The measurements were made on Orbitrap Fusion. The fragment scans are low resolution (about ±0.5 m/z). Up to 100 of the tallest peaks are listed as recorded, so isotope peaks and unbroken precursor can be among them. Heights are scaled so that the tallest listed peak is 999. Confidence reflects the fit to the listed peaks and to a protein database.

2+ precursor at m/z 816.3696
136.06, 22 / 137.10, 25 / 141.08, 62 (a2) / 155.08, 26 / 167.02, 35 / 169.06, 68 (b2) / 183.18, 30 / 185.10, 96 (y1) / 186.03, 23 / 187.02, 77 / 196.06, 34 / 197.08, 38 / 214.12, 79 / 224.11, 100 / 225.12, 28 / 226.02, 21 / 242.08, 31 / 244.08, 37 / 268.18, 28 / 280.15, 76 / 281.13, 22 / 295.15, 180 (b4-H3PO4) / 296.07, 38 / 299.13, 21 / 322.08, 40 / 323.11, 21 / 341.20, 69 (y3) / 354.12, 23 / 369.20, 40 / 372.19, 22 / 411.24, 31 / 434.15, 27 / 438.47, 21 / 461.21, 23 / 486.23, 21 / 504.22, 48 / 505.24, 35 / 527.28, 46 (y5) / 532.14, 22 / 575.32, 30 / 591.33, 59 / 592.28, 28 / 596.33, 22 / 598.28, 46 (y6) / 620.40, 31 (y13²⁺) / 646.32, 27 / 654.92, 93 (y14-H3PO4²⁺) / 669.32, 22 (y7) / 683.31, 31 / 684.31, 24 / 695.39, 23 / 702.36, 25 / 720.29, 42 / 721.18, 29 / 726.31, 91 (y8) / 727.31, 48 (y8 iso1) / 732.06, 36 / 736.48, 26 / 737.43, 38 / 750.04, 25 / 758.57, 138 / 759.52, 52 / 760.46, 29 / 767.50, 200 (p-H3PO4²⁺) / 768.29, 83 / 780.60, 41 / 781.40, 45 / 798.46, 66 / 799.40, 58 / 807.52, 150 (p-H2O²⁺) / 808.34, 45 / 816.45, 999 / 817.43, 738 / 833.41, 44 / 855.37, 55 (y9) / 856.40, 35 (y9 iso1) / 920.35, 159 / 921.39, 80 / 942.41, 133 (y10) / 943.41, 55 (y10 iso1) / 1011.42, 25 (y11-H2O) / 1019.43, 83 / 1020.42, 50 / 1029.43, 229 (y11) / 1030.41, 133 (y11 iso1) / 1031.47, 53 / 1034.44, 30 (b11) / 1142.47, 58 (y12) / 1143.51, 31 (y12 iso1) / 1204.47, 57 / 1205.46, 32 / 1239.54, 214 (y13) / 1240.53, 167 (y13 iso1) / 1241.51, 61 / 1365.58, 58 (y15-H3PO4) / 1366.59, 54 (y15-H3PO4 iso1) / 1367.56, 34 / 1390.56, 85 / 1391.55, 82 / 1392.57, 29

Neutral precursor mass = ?
With 1.00728 as the proton mass, (m/z − 1.00728) × 2 = 1630.725 Da.

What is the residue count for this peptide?
A total of 17 residues.

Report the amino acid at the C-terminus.
Arginine (R).

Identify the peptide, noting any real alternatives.
APGS(ph)PLSSEGAAGEGVR(+10)
Confidence in the match: very strong

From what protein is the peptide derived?
CapZ-interacting protein (RCSD1, Q6JBY9), residues 213 to 229.

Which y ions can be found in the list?
y1, y3, y5, y6, y7, y8, y9, y10, y11, y12 and y13.

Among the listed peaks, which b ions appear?
b2 and b11.

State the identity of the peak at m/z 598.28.
m/z: 598.28 | Ion: y6 | Description: the last 6 residues (AGEGVR), charge 1+